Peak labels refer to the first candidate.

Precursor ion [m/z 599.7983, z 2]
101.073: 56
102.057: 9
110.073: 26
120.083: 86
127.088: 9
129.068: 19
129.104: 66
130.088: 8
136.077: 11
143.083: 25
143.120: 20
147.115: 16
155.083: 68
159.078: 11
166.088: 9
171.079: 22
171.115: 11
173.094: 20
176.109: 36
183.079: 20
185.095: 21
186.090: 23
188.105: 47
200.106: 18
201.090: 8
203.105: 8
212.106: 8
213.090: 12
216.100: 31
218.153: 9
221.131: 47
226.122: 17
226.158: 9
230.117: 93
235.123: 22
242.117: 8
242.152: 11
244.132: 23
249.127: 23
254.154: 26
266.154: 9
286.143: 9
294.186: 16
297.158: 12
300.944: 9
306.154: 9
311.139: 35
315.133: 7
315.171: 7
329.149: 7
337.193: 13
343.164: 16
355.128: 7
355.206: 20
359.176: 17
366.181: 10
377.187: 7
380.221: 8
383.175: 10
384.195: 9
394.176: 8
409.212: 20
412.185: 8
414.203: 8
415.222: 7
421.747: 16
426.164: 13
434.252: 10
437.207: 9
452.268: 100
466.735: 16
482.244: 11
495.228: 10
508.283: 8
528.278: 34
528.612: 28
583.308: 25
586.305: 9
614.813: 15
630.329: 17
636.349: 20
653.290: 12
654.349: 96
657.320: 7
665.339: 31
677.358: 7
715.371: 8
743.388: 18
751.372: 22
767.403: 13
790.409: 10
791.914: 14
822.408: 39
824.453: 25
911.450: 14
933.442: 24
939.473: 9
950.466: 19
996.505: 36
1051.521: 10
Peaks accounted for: 166.088 [y1+]; 294.186 [y2+]; 409.212 [y3+]; 508.283 [y4+]; 636.349 [y6+]; 751.372 [y7+]; 822.408 [y8+]; 950.466 [y9+]; 1051.521 [y10+]; 249.127 [b2+]; 377.187 [b3+]; 933.442 [y9-NH3+]; 466.735 [y9-H2O++]; 359.176 [b3-H2O+]; 221.131 [a2+]; 101.073 [imm Q]; 120.083 [imm F]
Sequence: FTQADGAVDKF
P(correct): 98%
Chemical formula: C54H79N13O18
Matched intensity: 21%
Bonds covered: 9 of 10
Precursor neutral mass: 1197.582 Da
Peptide ends: one end was not made by the enzyme
Residues whose order the peaks leave open: G6-A7

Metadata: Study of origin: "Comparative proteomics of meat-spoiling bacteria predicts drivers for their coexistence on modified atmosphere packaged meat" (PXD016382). Protease for the digest: trypsin. Instrument and fragmentation method: Q Exactive HF-X, HCD.